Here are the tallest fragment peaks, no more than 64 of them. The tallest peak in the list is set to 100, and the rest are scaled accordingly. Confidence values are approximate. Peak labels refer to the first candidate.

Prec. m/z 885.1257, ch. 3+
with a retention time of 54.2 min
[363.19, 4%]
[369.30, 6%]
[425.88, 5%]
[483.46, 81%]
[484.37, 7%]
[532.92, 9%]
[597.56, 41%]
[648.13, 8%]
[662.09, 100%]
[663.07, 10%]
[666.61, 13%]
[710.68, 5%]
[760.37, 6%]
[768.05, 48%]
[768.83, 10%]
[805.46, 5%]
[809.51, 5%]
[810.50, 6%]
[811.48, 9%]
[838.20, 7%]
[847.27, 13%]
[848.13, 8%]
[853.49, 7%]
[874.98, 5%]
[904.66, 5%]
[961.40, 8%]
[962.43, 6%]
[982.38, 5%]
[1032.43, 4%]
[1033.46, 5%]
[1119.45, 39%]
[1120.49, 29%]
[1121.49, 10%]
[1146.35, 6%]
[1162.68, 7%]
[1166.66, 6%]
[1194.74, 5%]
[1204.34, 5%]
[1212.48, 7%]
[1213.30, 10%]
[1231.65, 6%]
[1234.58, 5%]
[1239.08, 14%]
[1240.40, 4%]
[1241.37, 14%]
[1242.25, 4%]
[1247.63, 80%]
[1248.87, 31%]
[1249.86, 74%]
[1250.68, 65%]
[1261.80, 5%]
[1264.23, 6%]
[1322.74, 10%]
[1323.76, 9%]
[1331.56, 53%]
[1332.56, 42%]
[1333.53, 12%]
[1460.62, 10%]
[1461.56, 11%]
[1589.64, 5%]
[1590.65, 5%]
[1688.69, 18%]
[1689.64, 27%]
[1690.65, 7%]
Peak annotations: y3 at 363.19; b1++ at 369.30; b2++ at 425.88; b3++ at 483.46; b4++ at 532.92; b5++ at 597.56; b6++ at 662.09; y12++ at 666.61; y6 at 760.37; b8++ at 768.05; b9++ at 811.48; y7 at 847.27; y7 iso1 at 848.13; y8 at 961.40; y8 iso1 at 962.43; y9 at 1032.43; y10 at 1119.45; y10 iso1 at 1120.49; y11 at 1234.58; b6 at 1322.74; b6 iso1 at 1323.76; y12 at 1331.56; y12 iso1 at 1332.56; y13 at 1460.62; y13 iso1 at 1461.56; y14 at 1589.64; y14 iso1 at 1590.65; y15 at 1688.69
Proposed peptide: (+304.21)-K(+304.21)LDVEEPDSANSSFYSTR - 99%
Mods: a TMTpro tag on the N-terminus and a TMTpro tag on K1
Calculated mass: 2652.3528 Da
Error: +0.9 ppm
Bond coverage: 13 of 17
Protein: Nuclear mitotic apparatus protein 1 (NUMA1, Q14980)
Species: Homo sapiens
Neutral mass: 2652.355 Da
Residues whose order the peaks leave open: S13-Y15, S16-R18

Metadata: This sample is of Homo sapiens origin. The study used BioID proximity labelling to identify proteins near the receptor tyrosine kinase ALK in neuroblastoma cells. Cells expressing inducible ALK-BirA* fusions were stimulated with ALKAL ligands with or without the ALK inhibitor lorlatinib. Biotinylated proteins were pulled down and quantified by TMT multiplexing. Recorded for this sample: strain: neuroblastoma cell line expressing inducible ALK-BirA*; material: cells; extract: streptavidin pull-down of biotinylated proteins. Protease used: trypsin. Fragmentation: CID; instrument: Orbitrap Fusion Lumos. Low-resolution MS/MS; allow 0.5 m/z on fragment masses.